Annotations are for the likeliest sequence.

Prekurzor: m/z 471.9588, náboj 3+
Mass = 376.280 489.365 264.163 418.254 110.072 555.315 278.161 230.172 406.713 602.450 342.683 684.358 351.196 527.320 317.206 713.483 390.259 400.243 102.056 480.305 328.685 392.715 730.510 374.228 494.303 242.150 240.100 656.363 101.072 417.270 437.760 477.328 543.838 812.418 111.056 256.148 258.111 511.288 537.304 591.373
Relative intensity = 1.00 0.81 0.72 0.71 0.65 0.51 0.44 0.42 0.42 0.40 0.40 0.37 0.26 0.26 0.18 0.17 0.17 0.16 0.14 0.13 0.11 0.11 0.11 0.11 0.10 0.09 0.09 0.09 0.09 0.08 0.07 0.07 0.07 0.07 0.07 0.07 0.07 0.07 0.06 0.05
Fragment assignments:
m/z 376.280: y1 +K[TMT6plex]
m/z 489.365: y2 +I
m/z 602.450: y3 +L
m/z 730.510: y4 +Q
m/z 317.206: b1 +[TMT6plex]-S
m/z 418.254: b2 +T
m/z 555.315: b3 +H
m/z 278.161: b3 2+
m/z 684.358: b4 +E
m/z 342.683: b4 2+
m/z 812.418: b5 +Q
m/z 406.713: b5 2+
m/z 713.483: y4-NH3
m/z 400.243: b2-H2O
m/z 537.304: b3-H2O
m/z 511.288: b7-NH3 2+
m/z 390.259: a2
m/z 527.320: a3
m/z 656.363: a4
m/z 240.100: internal EQ-H2O
m/z 242.150: internal QL
m/z 258.111: internal EQ
m/z 101.072: Q immonium
m/z 102.056: E immonium
m/z 110.072: H immonium
m/z 230.172: tag ion
Sequences that fit: {"[TMT6plex]-STHEQLIK[TMT6plex]": "very strong, 99%"}
Chemical formula: C57[13C]8H110N14[15N]2O18; Precursor error: +10.8 ppm; Bonds covered: 7 of 7; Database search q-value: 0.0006; Organism: Desulfitobacterium hafniense; Measured neutral mass: 1412.855 Da

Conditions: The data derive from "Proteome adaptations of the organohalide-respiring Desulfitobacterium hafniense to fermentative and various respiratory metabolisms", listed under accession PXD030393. This sample is of Desulfitobacterium hafniense DCB-2 origin. Experimental condition: strain: DCB-2; material: cells; extract: OFF-Gel peptide fraction; fraction: 09. Cleavage enzyme: trypsin. Which instrument and fragmentation? Orbitrap Fusion Lumos and HCD.